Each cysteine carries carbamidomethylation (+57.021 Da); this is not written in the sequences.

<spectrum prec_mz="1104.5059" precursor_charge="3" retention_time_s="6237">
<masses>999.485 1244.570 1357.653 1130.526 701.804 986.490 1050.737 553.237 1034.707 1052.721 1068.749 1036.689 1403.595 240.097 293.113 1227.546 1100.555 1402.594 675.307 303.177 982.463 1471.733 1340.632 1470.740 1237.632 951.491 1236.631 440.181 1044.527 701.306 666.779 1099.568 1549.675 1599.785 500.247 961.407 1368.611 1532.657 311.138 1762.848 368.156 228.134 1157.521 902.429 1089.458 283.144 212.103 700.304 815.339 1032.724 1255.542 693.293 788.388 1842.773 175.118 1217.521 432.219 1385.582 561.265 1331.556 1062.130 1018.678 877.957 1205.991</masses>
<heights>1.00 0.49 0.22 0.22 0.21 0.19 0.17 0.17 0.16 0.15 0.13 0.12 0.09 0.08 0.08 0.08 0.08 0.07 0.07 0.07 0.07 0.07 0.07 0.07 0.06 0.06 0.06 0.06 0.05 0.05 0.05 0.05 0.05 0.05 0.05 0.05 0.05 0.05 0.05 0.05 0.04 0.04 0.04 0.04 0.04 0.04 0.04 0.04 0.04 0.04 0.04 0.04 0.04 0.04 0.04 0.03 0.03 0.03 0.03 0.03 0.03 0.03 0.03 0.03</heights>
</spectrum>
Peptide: [Formyl]-ADNNFNKEQQNAFYEILNMPNLNEEQR (prob. 0.65); or ADNNFNK[Formyl]EQQNAFYEILNMPNLNEEQR (prob. 0.10); or something else (prob. 0.25)
Measured neutral mass: 3310.496 Da
Fragment annotation (best match): y1 at 175.118, y2 at 303.177, y3 at 432.219, y4 at 561.265, y5 at 675.307, y6 at 788.388, y7 at 902.429, y8 at 999.485, y8^2 at 500.247, y9 at 1130.526, y10 at 1244.570, y11 at 1357.653, y12 at 1470.740, y13 at 1599.785, y14 at 1762.848, b8 at 961.407, b9 at 1089.458, b10 at 1217.521, b11 at 1331.556, b12 at 1402.594, b12^2 at 701.804, b13 at 1549.675, y8-17 at 982.463, y10-17 at 1227.546, y11-17 at 1340.632, b7-17 at 815.339, b12-17 at 1385.582, b12-17^2 at 693.293, b13-17 at 1532.657, internal-PN at 212.103, internal-LN at 228.134, internal-FY-28 at 283.144, internal-YE at 293.113, internal-FY at 311.138, internal-FYE at 440.181, b12 isotope at 1403.595, y12 isotope at 1471.733

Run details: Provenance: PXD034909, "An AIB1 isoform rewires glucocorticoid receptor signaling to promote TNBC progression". Organism(s): Homo sapiens. Experimental condition: strain: HEK-293T; material: cells; genotype: transient overexpression of murine AIB1 exon 5 skipped isoform (AIB1∆5); time: 24 h after transfection; treatment: pull-down with anti-AIB1 antibody; extract: AIB1 immunoprecipitate. Cleavage enzyme: trypsin. Measured on Orbitrap Fusion Lumos (HCD).